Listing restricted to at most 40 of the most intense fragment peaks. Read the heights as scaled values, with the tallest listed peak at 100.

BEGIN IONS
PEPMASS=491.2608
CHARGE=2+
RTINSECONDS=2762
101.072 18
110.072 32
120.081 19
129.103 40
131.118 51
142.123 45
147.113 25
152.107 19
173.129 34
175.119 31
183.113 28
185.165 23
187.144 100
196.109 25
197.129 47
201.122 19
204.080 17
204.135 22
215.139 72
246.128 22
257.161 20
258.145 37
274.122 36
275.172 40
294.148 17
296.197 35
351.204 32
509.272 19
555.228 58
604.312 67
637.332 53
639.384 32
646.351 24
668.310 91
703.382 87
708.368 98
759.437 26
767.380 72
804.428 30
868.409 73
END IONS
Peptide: LTVLNM[+15.9949]M[+15.9949]K
Confidence: 0.99
Modifications: oxidation on M6 and oxidation on M7
Calculated monoisotopic mass: 980.5035 Da
Precursor error: +3.6 ppm
Matched intensity: 45%
Source protein: Titin (TTN, Q8WZ42)
Protein positions: 2589-2596
Neutral mass: 980.507 Da
Peak assignments:
m/z 129.103: y1-18
m/z 147.113: y1
m/z 187.144: a2
m/z 197.129: b2-18
m/z 215.139: b2
m/z 294.148: y2
m/z 296.197: b3-18
m/z 555.228: y4
m/z 604.312: y5-64
m/z 668.310: y5
m/z 703.382: y6-64
m/z 767.380: y6
m/z 804.428: y7-64

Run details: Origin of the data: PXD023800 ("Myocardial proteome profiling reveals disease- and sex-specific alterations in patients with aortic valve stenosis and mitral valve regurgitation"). The sample was prepared from Homo sapiens. Experimental condition: run type: pooled QC; method: Q Exactive HF-X, label-free data-dependent acquisition, unfractionated. Digestion of the proteins employed trypsin. Fragmentation method: HCD.